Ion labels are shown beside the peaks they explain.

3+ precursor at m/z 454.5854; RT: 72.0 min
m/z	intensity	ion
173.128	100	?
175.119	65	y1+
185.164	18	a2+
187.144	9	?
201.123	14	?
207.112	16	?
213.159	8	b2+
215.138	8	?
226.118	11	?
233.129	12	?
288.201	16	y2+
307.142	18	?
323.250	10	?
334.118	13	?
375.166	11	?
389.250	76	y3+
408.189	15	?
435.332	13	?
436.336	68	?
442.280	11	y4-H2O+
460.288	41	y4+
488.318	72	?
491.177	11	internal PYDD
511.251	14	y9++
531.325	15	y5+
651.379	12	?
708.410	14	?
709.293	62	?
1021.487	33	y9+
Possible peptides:
1. VLKPYDDAATIR | 0.99
Formula: C61H100N16O19 | Mass error: -0.5 ppm | Explained intensity: 39% | Bond coverage: 7 of 11 | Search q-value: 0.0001 | Protein: Membrane-bound lytic murein transglycosylase A (PA1222, Q9I4B6) | Protein positions: 173-184

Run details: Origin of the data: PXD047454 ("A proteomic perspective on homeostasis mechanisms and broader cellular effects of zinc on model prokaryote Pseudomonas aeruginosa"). Taxonomy: Pseudomonas aeruginosa PAO1. Experimental condition: material: cells; medium: M9 minimal medium; time: 16 h (mid-log phase). The digesting enzyme was trypsin. MS used: Q Exactive.